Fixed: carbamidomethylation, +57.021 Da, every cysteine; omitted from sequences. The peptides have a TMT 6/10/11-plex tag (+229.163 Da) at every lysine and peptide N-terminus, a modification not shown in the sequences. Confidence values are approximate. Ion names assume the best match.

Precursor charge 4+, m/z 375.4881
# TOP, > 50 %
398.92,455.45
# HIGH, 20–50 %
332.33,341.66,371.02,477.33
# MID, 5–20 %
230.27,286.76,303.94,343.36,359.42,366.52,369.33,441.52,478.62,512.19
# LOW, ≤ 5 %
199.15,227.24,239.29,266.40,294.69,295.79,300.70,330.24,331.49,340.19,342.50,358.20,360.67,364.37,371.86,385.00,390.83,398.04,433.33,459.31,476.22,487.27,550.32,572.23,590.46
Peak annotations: y2^2 at 239.29 | y3^2 at 295.79 | b5^3 at 303.94 | b6^3 at 341.66 | y4-18^2 at 343.36 | p-18^4 at 371.02 | b4^2 at 398.92 | b5^2 at 455.45 | y2 at 477.33 | b6^2 at 512.19 | y3 at 590.46
Best hit: RCLHILTK (98%)
Modified residues: only the fixed ones
Bonds covered: 3 of 7
Protein match: Coatomer subunit gamma-2 (COPG2, Q9UBF2)
Location: 43-50
Species: Homo sapiens
Observed mass: 1497.923 Da
Order not fixed by the main ion series: R1-H4, T7-K8

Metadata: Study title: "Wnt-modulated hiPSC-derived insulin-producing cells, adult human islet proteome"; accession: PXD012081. The sample originates from Homo sapiens. Recorded for this sample: run type: fraction series; material: hiPSC-derived pancreatic endocrine cells and adult pancreatic islets (mixed in TMT pool); extract: basic pH reversed-phase peptide fraction. Digestion of the proteins employed trypsin. Acquired on Orbitrap Fusion with CID. MS2 resolution: low (0.5 m/z tolerance).